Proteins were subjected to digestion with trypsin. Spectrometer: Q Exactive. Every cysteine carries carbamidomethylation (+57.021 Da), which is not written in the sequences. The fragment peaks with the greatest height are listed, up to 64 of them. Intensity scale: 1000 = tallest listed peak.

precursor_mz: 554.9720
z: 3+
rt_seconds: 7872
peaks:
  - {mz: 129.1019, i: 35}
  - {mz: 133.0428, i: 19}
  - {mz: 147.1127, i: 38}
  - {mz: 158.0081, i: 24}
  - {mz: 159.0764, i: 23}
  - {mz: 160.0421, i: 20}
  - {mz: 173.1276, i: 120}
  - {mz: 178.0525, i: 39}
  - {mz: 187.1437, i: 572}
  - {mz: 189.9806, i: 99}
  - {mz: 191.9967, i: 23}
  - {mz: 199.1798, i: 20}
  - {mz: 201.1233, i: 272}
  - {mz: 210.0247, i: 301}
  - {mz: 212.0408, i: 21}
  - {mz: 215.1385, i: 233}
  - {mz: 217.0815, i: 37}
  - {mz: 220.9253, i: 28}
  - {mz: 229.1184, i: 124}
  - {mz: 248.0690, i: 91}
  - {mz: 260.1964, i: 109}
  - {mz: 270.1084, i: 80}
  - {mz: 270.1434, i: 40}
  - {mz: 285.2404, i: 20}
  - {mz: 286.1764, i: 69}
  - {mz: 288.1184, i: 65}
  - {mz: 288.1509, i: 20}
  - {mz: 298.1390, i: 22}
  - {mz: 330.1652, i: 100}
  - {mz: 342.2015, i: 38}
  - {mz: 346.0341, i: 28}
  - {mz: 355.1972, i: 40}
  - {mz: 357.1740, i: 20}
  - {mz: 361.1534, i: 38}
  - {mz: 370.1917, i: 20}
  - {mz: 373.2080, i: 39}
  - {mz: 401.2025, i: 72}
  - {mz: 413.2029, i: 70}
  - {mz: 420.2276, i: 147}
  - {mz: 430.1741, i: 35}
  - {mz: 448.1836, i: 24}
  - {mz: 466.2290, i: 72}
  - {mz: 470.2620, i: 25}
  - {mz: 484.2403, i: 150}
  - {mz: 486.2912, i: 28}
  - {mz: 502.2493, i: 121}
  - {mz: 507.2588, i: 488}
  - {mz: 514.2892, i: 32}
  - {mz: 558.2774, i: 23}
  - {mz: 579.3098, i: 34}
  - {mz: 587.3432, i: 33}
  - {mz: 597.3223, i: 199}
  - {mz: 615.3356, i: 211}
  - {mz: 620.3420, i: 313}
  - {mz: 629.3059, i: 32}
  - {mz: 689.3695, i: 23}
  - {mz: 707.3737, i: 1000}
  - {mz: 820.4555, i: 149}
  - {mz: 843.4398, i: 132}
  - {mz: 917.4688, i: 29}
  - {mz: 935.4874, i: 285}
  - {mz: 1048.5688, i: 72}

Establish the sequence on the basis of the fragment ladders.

A neutral mass of 1661.894 Da follows from the precursor at m/z 554.9720 with charge 3+.

With water plus a proton (19.018) as the starting point, the y ladder from the C-terminus reads:
y1 147.1127: +128.0949 = K
y2 260.1964: +113.0837 = L/I
y3 420.2276: +160.0312 = C(+57.02)
y4 507.2588: +87.0312 = S
y5 620.3420: +113.0832 = L/I
y6 707.3737: +87.0317 = S
y7 820.4555: +113.0818 = L/I
y8 935.4874: +115.0319 = D
y9 1048.5688: +113.0814 = L/I
Interval from the last y ion to the full peptide (MH+): 614.33 = an unread stretch

b ladder (N-terminus first), start = proton (1.007):
b2 215.1385: +214.1312 = a gap consistent with L/I + T
b3 286.1764: +71.0379 = A
b4 373.2080: +87.0316 = S
b5 502.2493: +129.0413 = E
b6 615.3356: +113.0863 = L/I
b8 843.4398: +228.1042 = a gap consistent with D + L/I, or E + V, or M + P, or N + N

Together the steps give <gap 214.1312>ASELLDLSLSCLK, with each open stretch written as its mass. Mass does not tell L from I, so L stands for either.

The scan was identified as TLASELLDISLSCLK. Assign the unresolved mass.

TL weighs 214.132, for the gap of 214.1312.
The whole peptide comes to 1661.891 Da, against 1661.894 measured.

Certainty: high
Interpreted peaks: 129.1019 = y1-H2O, 133.0428 = imm C(cam), 147.1127 = y1, 159.0764 = int. AS, 173.1276 = int. IS-CO, 187.1437 = a2, 201.1233 = int. IS, 215.1385 = b2, 217.0815 = int. SE, 229.1184 = int. LD, 248.0690 = int. SC, 260.1964 = y2, 270.1084 = int. ASE-H2O, 286.1764 = b3, 288.1184 = int. ASE, 330.1652 = int. SEL, 342.2015 = int. LLD, 355.1972 = b4-H2O, 361.1534 = int. LSC, 373.2080 = b4, 401.2025 = int. LASE, 420.2276 = y3, 448.1836 = int. SLSC, 484.2403 = b5-H2O, 502.2493 = b5, 507.2588 = y4, 587.3432 = a6, 597.3223 = b6-H2O, 615.3356 = b6, 620.3420 = y5, 689.3695 = y12 2+, 707.3737 = y6, 820.4555 = y7, 843.4398 = b8, 917.4688 = y8-H2O, 935.4874 = y8, 1048.5688 = y9